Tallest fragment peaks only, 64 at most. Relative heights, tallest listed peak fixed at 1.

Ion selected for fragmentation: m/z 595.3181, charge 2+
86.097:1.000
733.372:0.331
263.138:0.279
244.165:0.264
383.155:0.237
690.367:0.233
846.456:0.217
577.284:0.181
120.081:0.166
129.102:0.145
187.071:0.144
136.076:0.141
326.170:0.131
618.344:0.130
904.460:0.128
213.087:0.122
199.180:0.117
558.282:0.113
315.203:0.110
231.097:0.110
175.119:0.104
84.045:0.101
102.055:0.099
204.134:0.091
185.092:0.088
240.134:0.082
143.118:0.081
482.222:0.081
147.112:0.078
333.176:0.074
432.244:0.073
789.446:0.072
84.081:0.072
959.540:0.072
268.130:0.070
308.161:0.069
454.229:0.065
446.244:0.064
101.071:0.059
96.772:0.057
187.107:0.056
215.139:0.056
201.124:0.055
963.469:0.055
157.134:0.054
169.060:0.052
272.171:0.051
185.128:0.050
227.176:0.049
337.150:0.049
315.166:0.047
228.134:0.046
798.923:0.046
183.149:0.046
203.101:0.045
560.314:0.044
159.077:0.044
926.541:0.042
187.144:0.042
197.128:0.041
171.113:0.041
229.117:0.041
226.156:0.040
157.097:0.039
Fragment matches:
147.112,y1
204.134,y2
333.176,y3
432.244,y4
618.344,y6
733.372,y7
846.456,y8
959.540,y9
231.097,b2
129.102,y1-H2O
187.107,y2-NH3
315.166,y3-H2O
213.087,b2-H2O
326.170,b3-H2O
102.055,a1
203.101,a2
84.045,imm E-H2O
84.081,imm K-NH3
86.097,imm L/I
Likeliest peptide: ETIIDSVVEGK
Assignment confidence: confident, 99%
Other contenders: none in contention
Monoisotopic mass: 1188.6238 Da
Mass error: -1.8 ppm
Bonds covered: 8 of 10
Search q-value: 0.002
Measured neutral mass: 1188.622 Da
Order taken from the database: E1-T2, S6-V7

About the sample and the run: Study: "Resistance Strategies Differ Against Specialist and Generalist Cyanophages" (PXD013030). Sample details: organism: Synechococcus; treatment: cyanophage infection. The protein sample was treated with trypsin for digestion. The measurements used Q Exactive as the mass spectrometer and HCD for fragmentation.